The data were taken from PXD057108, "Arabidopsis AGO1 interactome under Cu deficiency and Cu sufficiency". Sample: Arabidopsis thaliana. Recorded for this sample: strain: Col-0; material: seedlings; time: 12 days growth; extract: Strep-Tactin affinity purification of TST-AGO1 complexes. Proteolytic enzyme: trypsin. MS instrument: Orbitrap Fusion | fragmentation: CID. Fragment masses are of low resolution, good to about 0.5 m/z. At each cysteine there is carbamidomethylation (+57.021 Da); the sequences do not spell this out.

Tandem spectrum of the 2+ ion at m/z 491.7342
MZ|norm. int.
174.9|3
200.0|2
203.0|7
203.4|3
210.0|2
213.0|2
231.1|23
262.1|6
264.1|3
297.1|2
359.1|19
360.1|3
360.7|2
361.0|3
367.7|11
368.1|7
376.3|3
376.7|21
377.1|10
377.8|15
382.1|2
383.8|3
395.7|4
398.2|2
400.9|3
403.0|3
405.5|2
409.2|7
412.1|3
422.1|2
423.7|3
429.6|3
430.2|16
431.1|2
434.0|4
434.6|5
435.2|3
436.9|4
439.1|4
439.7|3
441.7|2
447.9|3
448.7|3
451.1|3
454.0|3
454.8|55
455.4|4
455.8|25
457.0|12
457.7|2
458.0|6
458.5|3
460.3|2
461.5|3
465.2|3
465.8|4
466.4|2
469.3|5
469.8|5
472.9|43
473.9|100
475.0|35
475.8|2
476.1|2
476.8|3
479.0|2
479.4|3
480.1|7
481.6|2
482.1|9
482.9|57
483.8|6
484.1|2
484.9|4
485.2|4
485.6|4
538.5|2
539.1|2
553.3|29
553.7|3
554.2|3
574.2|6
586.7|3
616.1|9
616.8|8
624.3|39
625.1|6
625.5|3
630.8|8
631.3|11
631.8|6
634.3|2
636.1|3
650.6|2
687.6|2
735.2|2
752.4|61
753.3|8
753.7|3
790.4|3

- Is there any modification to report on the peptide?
  No, none.

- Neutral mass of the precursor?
  981.454 Da, found by subtracting 1.00728 from the m/z and multiplying the difference by 2.

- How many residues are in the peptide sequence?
  9 residues.

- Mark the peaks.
  y2 +SR (262.1); y3 +F (409.2); y5 +GS (553.3); y6 +A (624.3); y7 +Q (752.4); y7 2+ (376.7); b2 +TE (231.1); b3 +Q (359.1); b4 +A (430.2); b6 +GS (574.2); y7-H2O 2+ (367.7); b2-H2O (213.0); b4-H2O (412.1); precursor-H2O 2+ (482.9); b3 M+1 (360.1); b4 M+1 (431.1); y6 M+1 (625.1); y7 M+1 (753.3)

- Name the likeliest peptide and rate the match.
  TEQAGSFSR
Match probability: 99%

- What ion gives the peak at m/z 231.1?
  m/z 231.1 is labelled b2, which refers to the first 2 residues (TE), charge 1+.